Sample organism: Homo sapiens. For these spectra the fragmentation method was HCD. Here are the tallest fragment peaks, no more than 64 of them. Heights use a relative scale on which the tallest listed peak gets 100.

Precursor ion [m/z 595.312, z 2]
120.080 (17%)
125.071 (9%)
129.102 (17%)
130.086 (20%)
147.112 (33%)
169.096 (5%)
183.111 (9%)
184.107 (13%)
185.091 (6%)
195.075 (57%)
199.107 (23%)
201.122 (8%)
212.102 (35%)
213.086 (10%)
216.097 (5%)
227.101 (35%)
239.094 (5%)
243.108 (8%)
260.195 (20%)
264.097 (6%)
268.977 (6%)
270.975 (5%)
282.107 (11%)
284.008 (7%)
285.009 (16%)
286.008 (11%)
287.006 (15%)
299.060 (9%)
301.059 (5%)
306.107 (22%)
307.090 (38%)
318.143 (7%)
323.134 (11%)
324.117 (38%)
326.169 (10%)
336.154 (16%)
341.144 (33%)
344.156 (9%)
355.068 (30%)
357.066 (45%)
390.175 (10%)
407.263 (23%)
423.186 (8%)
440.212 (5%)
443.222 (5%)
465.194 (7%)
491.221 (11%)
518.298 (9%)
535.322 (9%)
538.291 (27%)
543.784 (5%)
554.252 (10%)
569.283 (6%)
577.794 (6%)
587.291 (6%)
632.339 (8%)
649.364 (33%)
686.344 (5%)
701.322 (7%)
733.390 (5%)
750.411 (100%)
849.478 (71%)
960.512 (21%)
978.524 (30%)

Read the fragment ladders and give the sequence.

A neutral mass of 1188.609 Da follows from the precursor at m/z 595.312 with charge 2+.

Starting from water plus a proton (19.018), the y series reads from the C-terminus:
y1 147.112: +128.094 = K
y2 260.195: +113.083 = L/I
y3 407.263: +147.068 = F
y4 535.322: +128.059 = Q
y5 649.364: +114.042 = N
y6 750.411: +101.047 = T
y7 849.478: +99.067 = V
y8 978.524: +129.046 = E
Between the last y ion and the whole peptide (MH+): 211.09 = tentatively N + P, order unknown

The b series is read from the N-terminus and starts from a proton (1.007):
b2 212.102: +211.095 = tentatively N + P, order unknown
b3 341.144: +129.042 = E
b4 440.212: +99.068 = V

Partial sequence: (211.095 Da)EVTNQFLK. Any L could be I.

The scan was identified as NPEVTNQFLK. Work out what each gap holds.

NP weighs 211.096, for the gap of 211.095.
The peptide's calculated mass is 1188.614 Da.

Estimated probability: 99%
Labelled peaks:
m/z 120.08: F immonium
m/z 129.10: y1-18
m/z 130.09: y1-17
m/z 147.11: y1
m/z 183.11: int(VT-18)
m/z 184.11: a2
m/z 195.08: b2-17
m/z 199.11: int(PE-28)
m/z 201.12: int(VT)
m/z 212.10: b2
m/z 216.10: int(TN)
m/z 227.10: int(PE)
m/z 243.11: int(NQ)
m/z 260.20: y2
m/z 323.13: b3-18
m/z 324.12: b3-17
m/z 326.17: int(PEV)
m/z 341.14: b3
m/z 344.16: int(TNQ)
m/z 390.18: int(NQF)
m/z 407.26: y3
m/z 423.19: b4-17
m/z 440.21: b4
m/z 443.22: int(VTNQ)
m/z 491.22: int(TNQF)
m/z 518.30: y4-17
m/z 535.32: y4
m/z 538.29: y9^2+
m/z 632.34: y5-17
m/z 649.36: y5
m/z 733.39: y6-17
m/z 750.41: y6
m/z 849.48: y7
m/z 960.51: y8-18
m/z 978.52: y8